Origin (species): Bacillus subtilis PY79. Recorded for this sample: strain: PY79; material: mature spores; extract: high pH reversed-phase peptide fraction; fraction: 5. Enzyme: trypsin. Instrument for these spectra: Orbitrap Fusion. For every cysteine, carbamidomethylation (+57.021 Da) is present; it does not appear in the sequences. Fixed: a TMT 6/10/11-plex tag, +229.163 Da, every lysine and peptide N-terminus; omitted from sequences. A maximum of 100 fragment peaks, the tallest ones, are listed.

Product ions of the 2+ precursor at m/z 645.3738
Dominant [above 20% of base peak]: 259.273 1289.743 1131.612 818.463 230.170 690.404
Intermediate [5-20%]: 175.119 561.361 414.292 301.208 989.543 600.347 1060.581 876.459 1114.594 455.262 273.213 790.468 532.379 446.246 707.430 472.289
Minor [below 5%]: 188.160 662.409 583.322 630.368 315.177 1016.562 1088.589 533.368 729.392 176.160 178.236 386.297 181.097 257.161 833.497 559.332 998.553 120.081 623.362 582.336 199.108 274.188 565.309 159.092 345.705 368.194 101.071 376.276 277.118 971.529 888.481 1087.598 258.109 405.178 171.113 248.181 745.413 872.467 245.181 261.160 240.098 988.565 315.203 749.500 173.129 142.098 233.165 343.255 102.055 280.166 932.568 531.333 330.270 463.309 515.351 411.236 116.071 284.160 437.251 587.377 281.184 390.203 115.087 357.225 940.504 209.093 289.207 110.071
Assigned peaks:
175.119  y1
274.188  y2
472.289  y4
600.347  y5
729.392  y6
876.459  y7
989.543  y8
301.208  b1
414.292  b2
561.361  b3
690.404  b4
818.463  b5
1016.562  b7
257.161  y2-NH3
357.225  y3-H2O
455.262  y4-NH3
582.336  y5-H2O
583.322  y5-NH3
971.529  y8-H2O
998.553  b7-H2O
273.213  a1
386.297  a2
533.368  a3
662.409  a4
790.468  a5
988.565  a7
1289.743  prec
390.203  internal LFE
405.178  internal FEQ
101.071  imm. Q
102.055  imm. E
120.081  imm. F
230.170  cleaved tag
Peptide call: ALFEQPTVR, 0.99
Mods: only the fixed ones
Mass error: -0.9 ppm
Cleavages seen: 7 of 8
Species: Bacillus subtilis